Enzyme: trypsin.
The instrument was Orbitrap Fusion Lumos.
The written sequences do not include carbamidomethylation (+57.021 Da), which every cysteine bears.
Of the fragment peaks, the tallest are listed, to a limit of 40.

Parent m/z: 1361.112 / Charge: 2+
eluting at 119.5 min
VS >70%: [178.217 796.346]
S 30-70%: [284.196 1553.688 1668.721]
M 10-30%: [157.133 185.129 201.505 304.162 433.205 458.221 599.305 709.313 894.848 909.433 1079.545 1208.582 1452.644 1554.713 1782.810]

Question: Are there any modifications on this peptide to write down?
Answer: No modification to report.

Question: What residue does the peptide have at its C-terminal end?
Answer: It is arginine (R).

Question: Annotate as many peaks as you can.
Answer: y6 796.346, y13 1553.688, y14 1668.721, b3 284.196, y10 1208.582, y9 1079.545, b2 185.129, a2 157.133, y3 433.205, y12 1452.644, y7 909.433, y2 304.162, y5 709.313, b6 599.305

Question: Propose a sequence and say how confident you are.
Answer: ALVADEPEDLDTEDEGLISFEEER
Estimated probability: 99%
Other possibilities: none in contention

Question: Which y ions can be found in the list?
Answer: y2, y3, y5, y6, y7, y9, y10, y12, y13 and y14.

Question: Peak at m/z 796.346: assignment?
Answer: At m/z 796.346 the ion is y6, which denotes the last 6 residues (SFEEER), charge 1+.

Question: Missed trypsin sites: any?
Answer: None were missed.

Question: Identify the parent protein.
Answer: ATP-binding cassette sub-family A member 2 (ABCA2, Q9BZC7), residues 2401 to 2424.